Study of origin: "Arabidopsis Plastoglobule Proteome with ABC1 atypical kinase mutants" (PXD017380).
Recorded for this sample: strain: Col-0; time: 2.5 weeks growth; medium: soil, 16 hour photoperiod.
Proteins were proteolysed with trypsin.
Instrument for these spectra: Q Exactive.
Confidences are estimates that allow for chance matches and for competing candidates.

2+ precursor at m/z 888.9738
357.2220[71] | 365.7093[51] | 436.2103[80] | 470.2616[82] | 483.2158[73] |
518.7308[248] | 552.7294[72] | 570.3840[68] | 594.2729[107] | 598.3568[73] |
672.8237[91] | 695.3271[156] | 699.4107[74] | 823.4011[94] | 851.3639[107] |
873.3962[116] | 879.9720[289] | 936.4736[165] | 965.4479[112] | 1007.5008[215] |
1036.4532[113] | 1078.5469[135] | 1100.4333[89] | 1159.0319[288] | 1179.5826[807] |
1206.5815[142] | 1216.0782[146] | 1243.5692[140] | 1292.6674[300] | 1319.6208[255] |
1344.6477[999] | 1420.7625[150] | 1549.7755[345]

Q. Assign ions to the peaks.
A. {"436.2103": "y4", "594.2729": "y6 +GT", "695.3271": "y7 +T", "936.4736": "y9 +LQ", "1007.5008": "y10 +A", "1078.5469": "y11 +A", "1179.5826": "y12 +T", "1292.6674": "y13 +I", "1549.7755": "y15 +EQ", "598.3568": "b5", "699.4107": "b6 +T", "879.9720": "precursor-H2O²⁺", "470.2616": "VEQI internal"}

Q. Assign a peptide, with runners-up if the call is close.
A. KVEQITAALQTGTSSDK
Confidence: 99%

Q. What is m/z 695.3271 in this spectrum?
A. The peak at m/z 695.3271 belongs to y7, i.e. the last 7 residues (TGTSSDK), charge 1+.

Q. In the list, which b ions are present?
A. b5 and b6.

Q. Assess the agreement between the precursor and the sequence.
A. The deviation from the calculated m/z of 888.9705 is +3.7 ppm.